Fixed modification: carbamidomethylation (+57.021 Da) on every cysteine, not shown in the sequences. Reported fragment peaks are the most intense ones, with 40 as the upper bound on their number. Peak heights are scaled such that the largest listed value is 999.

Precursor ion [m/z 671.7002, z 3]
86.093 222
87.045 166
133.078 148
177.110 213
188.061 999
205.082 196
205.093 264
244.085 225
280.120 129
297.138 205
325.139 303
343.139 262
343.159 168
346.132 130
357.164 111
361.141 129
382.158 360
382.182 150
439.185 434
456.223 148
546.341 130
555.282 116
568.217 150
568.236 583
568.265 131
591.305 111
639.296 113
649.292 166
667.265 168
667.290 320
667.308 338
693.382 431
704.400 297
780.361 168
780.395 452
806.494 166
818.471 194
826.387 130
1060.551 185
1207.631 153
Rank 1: KVFDTLLQDFLFSQALK
Assignment confidence: 0.90
Precursor mass error: -9.7 ppm
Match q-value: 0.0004
From protein: Peptidoglycan DD-metalloendopeptidase family protein (F7218_05210, A0A7K1P0R6)
Location: 110-126
Protein's organism: Helicobacter pylori
Precursor neutral mass: 2012.079 Da
Order not fixed by the main ion series: K1-T5, L6-D9, F10-L11, F12-K17
Assignments: [(693.382, "y6"), (1060.551, "b9"), (591.305, "b5")]

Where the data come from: The study profiles the whole proteomes of 7 Helicobacter pylori strains by LC-MS/MS. It searches the data against a non-redundant tryptic peptide database built from 52 sequenced H. pylori genomes, so that strains without a sequenced genome can also be analysed. Strains are clustered by proteome profile and compared with genome-based clustering, and phosphorylation sites are identified. Experimental condition: organism: Helicobacter pylori. Digested with trypsin.